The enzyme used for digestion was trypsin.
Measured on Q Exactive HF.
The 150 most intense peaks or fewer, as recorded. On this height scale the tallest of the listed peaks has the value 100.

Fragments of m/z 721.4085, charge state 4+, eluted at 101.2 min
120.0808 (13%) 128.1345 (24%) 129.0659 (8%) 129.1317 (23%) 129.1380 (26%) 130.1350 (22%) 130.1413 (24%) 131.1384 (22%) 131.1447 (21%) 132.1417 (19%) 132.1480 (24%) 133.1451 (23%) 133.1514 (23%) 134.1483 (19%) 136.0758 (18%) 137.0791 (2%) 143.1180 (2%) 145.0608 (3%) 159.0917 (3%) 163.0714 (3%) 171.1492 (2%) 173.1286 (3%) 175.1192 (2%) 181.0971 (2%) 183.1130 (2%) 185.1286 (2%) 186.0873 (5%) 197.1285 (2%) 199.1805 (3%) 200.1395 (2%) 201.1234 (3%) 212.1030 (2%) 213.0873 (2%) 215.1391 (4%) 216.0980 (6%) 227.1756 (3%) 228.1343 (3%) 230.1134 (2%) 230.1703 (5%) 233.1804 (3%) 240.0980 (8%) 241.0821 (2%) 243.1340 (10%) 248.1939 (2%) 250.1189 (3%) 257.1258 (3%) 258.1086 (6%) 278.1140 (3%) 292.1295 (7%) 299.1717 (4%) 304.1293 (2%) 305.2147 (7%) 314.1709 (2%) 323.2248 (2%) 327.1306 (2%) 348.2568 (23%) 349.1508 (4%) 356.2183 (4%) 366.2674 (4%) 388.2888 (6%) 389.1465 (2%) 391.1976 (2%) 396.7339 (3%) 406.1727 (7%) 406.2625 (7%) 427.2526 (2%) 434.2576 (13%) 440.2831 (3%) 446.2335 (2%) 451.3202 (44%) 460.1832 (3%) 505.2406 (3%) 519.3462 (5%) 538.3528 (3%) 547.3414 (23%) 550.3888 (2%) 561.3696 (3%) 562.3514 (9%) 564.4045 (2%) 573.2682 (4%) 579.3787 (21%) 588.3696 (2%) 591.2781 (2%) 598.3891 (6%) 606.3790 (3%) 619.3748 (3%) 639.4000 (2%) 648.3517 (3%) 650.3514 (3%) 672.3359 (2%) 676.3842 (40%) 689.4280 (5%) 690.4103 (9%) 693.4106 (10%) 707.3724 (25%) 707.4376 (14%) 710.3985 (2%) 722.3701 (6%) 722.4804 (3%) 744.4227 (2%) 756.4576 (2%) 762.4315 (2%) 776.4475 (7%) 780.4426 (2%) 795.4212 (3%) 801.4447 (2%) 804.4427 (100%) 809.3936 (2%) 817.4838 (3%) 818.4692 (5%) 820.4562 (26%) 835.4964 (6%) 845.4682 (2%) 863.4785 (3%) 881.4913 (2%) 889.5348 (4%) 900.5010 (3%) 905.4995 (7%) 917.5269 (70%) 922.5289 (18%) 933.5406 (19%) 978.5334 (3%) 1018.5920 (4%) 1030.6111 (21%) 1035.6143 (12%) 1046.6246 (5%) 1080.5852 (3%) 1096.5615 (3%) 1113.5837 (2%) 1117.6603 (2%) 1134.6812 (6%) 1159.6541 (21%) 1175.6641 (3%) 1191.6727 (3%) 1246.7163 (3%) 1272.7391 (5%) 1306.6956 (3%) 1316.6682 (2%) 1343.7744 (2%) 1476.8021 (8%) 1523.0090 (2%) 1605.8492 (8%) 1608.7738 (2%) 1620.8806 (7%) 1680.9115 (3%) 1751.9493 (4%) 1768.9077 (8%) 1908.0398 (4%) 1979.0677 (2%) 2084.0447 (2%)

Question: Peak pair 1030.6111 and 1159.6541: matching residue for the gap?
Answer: Spacing 129.0430 -> glutamate (E), residue mass 129.0426.

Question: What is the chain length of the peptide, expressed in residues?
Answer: Residues: 19.

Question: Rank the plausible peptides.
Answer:
1. [+304.2071]-EIEQLIELANYQVLSQQQK[+304.2071]	99%

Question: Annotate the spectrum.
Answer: 804.44: b4, 917.53: b5, 451.32: y1, 676.38: b3, 129.14: reporter, 132.15: reporter, 130.14: reporter, 128.13: reporter, 133.15: reporter, 133.15: reporter, 129.13: reporter, 547.34: b2, 131.14: reporter, 130.14: reporter, 131.14: reporter, 1030.61: b6, 1159.65: b7, 579.38: y2, 132.14: reporter, 134.15: reporter, 922.53: y5, 136.08: Imm-Y, 707.44: y3, 434.26: b1, 1035.61: y6, 243.13: int IE, 562.35: y2-NH3, 690.41: y3-NH3, 240.10: int EQ-H2O, 406.26: a1, 292.13: int YQ, 406.17: int NYQ, 305.21: whole tag, 776.45: a4, 905.50: y5-NH3, 1620.88: b11, 835.50: y4, 258.11: int EQ, 216.10: int SQ, 1134.68: y7, 1272.74: b8, 818.47: y4-NH3, 689.43: y3-H2O, 519.35: a2, 186.09: int AN, 215.14: int IE-CO, 349.15: int ANY, 1018.59: y6-NH3, 356.22: int LIE, 889.53: a5, 299.17: int LAN, 257.13: int QQ, 900.50: b5-NH3, 561.37: y2-H2O, 228.13: int QV, 250.12: int NY-CO, 199.18: int LI-CO, 201.12: int LS, 278.11: int NY, 505.24: int NYQV, 173.13: int LS-CO, 817.48: y4-H2O, 227.18: int LI, 391.20: int YQV, 200.14: int QV-CO, 1343.77: b9, 314.17: int ELA, 427.25: int IELA, 183.11: int LS-H2O, 185.13: int LA, 230.11: int EQ-CO, 1117.66: y7-NH3, 137.08: Imm-Y iso1

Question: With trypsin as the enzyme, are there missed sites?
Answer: None were missed.